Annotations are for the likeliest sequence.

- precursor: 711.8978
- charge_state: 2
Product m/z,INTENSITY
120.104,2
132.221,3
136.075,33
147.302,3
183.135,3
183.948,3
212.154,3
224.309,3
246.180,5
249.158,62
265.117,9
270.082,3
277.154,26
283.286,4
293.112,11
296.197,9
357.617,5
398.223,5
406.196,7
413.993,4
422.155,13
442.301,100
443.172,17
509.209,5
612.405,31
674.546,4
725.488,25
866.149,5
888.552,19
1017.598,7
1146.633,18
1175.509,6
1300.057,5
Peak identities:
246.180,y2+ +VK
442.301,y4+ +PV
612.405,y6+ +AV
725.488,y7+ +L
888.552,y8+ +Y
1017.598,y9+ +E
1146.633,y10+ +E
277.154,b2+ +IY
406.196,b3+ +E
249.158,a2+
265.117,int YE-CO
293.112,int YE
296.197,int VPV
422.155,int YEE
136.075,immonium Y
Peptide call: IYEEYLAVPVVK, probability 99%
Chemical formula: C69H107N13O19 | Calculated mass: 1421.7806 Da | Precursor mass error: +0.3 ppm | Bond coverage: 7 of 11 | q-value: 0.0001

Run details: This one is from Arabidopsis thaliana. Co-immunoprecipitation with anti-YFP beads coupled to shotgun proteomics was used to identify proteins bound to the plastid protein MKIP1 in Arabidopsis lines expressing MKIP1-YFP, with untransformed wild-type (Col-0) plants as controls. Three independent experiments with multiple replicate plants were analysed separately. Proteins were digested with trypsin. The experiment used Q Exactive as its mass spectrometer. Where isotope peaks gave a fragment's charge, it was converted to its singly charged m/z.